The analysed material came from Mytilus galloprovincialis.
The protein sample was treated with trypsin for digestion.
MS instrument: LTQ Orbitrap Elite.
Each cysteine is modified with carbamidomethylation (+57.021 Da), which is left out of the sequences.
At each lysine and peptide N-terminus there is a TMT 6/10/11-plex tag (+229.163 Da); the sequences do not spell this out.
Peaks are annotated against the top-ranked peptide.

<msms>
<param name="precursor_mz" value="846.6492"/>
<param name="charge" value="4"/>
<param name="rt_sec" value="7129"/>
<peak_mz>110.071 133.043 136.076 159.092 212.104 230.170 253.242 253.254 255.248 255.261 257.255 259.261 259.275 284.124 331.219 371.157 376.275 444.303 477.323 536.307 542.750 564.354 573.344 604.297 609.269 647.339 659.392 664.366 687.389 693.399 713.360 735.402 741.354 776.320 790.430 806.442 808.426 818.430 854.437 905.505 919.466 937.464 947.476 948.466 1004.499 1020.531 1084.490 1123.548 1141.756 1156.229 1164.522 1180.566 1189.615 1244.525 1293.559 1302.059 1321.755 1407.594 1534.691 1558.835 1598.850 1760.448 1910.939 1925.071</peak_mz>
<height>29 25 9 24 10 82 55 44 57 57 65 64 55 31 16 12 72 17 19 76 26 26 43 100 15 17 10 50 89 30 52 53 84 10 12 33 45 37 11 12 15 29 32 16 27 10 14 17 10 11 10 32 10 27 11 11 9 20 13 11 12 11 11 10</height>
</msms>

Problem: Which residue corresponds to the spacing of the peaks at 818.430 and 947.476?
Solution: gap=129.046; residue=glutamate (E); residue mass=129.043

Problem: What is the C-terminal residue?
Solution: Lysine, i.e. K.

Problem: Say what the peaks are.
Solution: {"imm. C(cam)": 133.043, "tag ion": 230.170, "int. PAD": 284.124, "b1": 331.219, "int. SPAD": 371.157, "y1": 376.275, "b2": 444.303, "y2": 536.307, "b3": 573.344, "y3-NH3": 647.339, "a4": 659.392, "y3": 664.366, "b4": 687.389, "y4": 735.402, "a5": 790.430, "y5": 806.442, "b5": 818.430, "y6": 905.505, "b6": 947.476, "b7": 1004.499, "y7": 1020.531, "b8": 1164.522, "b9": 1293.559}

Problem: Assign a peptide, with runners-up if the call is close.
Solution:
  TIENMEGCENCVQTVNSPADVAAQCK	99%

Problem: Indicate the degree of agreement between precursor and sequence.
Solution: By calculation the m/z is 846.6490, which means an error of +0.3 ppm.